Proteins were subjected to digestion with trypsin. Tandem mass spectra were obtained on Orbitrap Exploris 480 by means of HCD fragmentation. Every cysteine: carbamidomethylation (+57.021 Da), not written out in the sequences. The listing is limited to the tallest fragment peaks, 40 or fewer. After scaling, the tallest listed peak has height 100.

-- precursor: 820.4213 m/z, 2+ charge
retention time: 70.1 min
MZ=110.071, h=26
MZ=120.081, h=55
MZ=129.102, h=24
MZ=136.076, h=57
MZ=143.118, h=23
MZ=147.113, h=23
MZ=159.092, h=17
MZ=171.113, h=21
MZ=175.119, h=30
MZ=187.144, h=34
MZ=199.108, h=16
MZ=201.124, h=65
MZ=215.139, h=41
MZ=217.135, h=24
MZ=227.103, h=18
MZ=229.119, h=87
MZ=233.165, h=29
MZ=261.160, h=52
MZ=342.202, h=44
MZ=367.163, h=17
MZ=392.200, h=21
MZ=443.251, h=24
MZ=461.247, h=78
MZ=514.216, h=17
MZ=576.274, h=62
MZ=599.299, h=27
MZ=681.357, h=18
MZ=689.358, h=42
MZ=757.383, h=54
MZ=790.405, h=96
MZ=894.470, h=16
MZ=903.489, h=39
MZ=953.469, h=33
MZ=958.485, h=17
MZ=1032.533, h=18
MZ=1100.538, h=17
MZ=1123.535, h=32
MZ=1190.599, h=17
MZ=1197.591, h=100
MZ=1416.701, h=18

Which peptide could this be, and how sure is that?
{"DLLTPFSNAASQTFK": "99%"}

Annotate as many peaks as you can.
120.08 imm. F | 129.10 y1-H2O | 147.11 y1 | 201.12 a2 | 229.12 b2 | 342.20 b3 | 443.25 b4 | 599.30 y11^2 | 681.36 y6 | 953.47 y9 | 1100.54 y10 | 1197.59 y11

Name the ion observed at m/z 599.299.
The signal at m/z 599.299 corresponds to y11^2, namely the last 11 residues (PFSNAASQTFK), charge 2+.